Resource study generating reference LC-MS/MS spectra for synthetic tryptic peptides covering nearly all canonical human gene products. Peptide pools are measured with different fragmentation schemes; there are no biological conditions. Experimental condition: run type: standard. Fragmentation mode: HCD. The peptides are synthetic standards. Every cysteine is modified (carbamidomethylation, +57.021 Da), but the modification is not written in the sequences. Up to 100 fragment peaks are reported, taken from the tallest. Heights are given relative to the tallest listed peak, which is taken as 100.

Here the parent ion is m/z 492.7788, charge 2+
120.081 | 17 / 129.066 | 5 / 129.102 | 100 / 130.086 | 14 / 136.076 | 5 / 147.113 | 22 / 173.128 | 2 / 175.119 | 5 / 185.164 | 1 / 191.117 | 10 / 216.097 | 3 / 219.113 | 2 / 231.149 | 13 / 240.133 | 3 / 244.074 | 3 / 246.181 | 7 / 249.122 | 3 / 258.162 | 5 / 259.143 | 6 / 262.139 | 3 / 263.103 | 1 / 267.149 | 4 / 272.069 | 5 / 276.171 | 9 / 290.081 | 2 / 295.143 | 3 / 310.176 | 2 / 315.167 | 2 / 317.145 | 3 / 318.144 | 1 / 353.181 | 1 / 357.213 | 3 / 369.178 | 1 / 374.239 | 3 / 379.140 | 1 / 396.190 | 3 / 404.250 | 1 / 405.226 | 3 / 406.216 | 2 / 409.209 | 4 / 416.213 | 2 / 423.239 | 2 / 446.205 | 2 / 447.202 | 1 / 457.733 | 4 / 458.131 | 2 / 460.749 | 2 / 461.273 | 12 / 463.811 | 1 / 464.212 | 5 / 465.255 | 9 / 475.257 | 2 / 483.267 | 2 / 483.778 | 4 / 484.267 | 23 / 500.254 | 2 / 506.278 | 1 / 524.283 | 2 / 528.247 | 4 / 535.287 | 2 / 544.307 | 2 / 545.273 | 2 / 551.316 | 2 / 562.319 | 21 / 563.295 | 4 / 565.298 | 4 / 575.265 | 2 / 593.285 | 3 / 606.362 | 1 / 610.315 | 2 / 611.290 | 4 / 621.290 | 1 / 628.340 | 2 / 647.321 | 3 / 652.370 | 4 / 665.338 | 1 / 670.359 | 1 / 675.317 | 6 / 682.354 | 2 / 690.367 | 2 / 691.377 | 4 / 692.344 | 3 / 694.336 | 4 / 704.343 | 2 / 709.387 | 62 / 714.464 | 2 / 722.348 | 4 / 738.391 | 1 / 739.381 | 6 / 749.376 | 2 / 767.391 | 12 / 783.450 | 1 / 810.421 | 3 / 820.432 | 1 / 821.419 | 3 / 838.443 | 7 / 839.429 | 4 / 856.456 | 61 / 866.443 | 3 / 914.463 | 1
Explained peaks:
- 120.081: imm(F)
- 129.102: y1-H2O
- 130.086: y1-NH3
- 147.113: y1
- 216.097: int SQ
- 246.181: y2
- 249.122: int FT
- 258.162: b2-H2O
- 259.143: b2-NH3
- 267.149: int FF-CO
- 276.171: b2
- 295.143: int FF
- 315.167: int SQV
- 317.145: int TSQ
- 357.213: y3-NH3
- 374.239: y3
- 396.190: int FFT
- 405.226: b3-H2O
- 406.216: b3-NH3
- 416.213: int TSQV
- 423.239: b3
- 461.273: y4
- 464.212: int FTSQ
- 483.778: prec-H2O++
- 484.267: prec-NH3++
- 506.278: b4-H2O
- 524.283: b4
- 544.307: y5-H2O
- 562.319: y5
- 691.377: y6-H2O
- 709.387: y6
- 722.348: b6-NH3
- 739.381: b6
- 820.432: b7-H2O
- 821.419: b7-NH3
- 838.443: b7
- 839.429: y7-NH3
- 856.456: y7
What it could be:
- KFFTSQVK (confidence 99%)
Elemental formula: C47H73N11O12 | Precursor error: -1.0 ppm | Explained intensity: 70% | Bond coverage: 7 of 7 | Residues whose order the peaks leave open: none
Likely interfering peptide: AFDTFKEK (2+, m/z 493.25): b2 219.113, y3 404.250, y4 551.316, y5 652.370, y6 767.391, y7 914.463